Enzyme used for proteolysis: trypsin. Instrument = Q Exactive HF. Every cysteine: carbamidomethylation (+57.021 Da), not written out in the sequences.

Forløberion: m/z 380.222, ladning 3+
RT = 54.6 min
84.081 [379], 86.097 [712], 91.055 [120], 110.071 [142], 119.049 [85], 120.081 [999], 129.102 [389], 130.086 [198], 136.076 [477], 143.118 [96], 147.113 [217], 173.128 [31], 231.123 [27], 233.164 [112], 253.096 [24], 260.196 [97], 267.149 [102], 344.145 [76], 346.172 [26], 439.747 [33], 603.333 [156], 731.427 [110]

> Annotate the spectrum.
147.113 -> y1, 260.196 -> y2, 603.333 -> y5, 731.427 -> y6, 439.747 -> y7^2, 129.102 -> y1-18, 130.086 -> y1-17, 233.164 -> a2, 344.145 -> internal-DEV, 84.081 -> K-17 immonium, 86.097 -> L/I immonium, 120.081 -> F immonium

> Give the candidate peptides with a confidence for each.
* LFFKDEVLK	99%

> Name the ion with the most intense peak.
m/z 120.081 is assigned as F immonium, that is, the immonium ion of phenylalanine.

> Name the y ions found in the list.
y1, y2, y5, y6 and y7.